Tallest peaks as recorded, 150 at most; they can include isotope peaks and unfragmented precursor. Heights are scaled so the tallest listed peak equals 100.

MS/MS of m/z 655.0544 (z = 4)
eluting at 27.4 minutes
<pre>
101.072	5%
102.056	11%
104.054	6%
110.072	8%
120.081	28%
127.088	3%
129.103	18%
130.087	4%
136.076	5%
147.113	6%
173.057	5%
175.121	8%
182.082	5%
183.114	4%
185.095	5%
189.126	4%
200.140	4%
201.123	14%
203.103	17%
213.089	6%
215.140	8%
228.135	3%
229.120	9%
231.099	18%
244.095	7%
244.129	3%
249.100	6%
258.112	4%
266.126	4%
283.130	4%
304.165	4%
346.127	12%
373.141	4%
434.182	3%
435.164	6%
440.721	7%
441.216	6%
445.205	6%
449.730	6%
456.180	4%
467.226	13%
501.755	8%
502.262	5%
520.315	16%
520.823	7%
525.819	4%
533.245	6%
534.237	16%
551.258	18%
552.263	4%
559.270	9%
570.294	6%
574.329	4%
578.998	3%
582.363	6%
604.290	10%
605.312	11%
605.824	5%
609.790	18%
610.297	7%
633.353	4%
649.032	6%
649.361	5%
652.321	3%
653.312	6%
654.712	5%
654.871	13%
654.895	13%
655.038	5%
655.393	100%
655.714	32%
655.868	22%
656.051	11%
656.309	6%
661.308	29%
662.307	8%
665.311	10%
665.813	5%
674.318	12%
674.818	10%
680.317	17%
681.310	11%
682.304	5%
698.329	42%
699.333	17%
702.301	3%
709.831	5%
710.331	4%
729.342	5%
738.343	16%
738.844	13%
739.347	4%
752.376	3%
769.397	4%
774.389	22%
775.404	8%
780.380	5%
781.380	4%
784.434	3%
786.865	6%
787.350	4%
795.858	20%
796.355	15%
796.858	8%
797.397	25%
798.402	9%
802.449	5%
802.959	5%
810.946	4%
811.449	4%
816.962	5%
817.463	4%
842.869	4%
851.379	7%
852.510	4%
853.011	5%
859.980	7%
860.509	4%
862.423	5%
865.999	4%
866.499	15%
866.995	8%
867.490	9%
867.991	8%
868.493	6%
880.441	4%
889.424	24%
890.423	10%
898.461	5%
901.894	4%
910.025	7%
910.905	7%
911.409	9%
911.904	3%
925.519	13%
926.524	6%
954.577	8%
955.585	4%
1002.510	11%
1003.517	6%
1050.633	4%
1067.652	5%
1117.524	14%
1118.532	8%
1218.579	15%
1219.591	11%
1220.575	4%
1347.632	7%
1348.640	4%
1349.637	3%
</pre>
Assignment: QHGEVFVTEDGAETDLDLGHYER
P(correct): 99%
Modifications: none; Error: +6.0 ppm; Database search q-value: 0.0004; Stretches of unproven order: Q1-H2, G3-V5
Labelled peaks:
698.329,b6
661.308,y5
120.081,immonium F
797.397,b7
889.424,y7
774.389,y6
795.858,y14(2+)
551.258,b5
231.099,int TE
609.790,y10(2+)
680.317,b6-18
203.103,int TE-28
699.333,b6 iso1
738.343,y13(2+)
534.237,b5-17
796.355,y14(2+) iso1
1218.579,y10
201.123,int VT
1117.524,y9
467.226,y3
738.844,y13(2+) iso1
674.318,y11(2+)
346.127,int TED
1219.591,y10 iso1
681.310,b6-17
1002.510,y8
102.056,immonium E
604.290,y4
674.818,y11(2+) iso1
665.311,y11-18(2+)
890.423,y7 iso1
911.409,y16(2+) iso1
559.270,y9(2+)
229.120,int EV
798.402,b7 iso1
1118.532,y9 iso1
662.307,y5 iso1
796.858,y14(2+) iso2
110.072,immonium H
501.755,y8(2+)
175.121,y1
244.095,int DGA
1347.632,y11
851.379,y15-18(2+)
910.905,y16(2+)
440.721,b8-18(2+)
610.297,y10(2+) iso1
435.164,b4-17
533.245,b5-18
249.100,b2-17
441.216,b8-17(2+)
213.089,int TE-18
445.205,y7(2+)
1003.517,y8 iso1
786.865,y14-18(2+)
449.730,b8(2+)
898.461,b8
729.342,y13-18(2+)
780.380,b7-17
101.072,a1
665.813,y11-18(2+) iso1
136.076,immonium Y
709.831,y12(2+)
173.057,int DG
183.114,int VT-18
552.263,b5 iso1
880.441,b8-18
710.331,y12(2+) iso1
1348.640,y11 iso1
304.165,y2
781.380,b7-17 iso1
787.350,y14-17(2+)
901.894,y16-18(2+)
739.347,y13(2+) iso2
258.112,int GAE
266.126,b2
911.904,y16(2+) iso2
434.182,b4-18
1349.637,y11 iso2

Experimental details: Organism: Desulfofundulus sp. TPOSR. Sample details: strain: TPOSR (DSM 110707); genome: GCF_011393055.1; material: cells; time: mid-exponential phase. Protease: trypsin. Spectra from Orbitrap Exploris 480, fragmentation method HCD.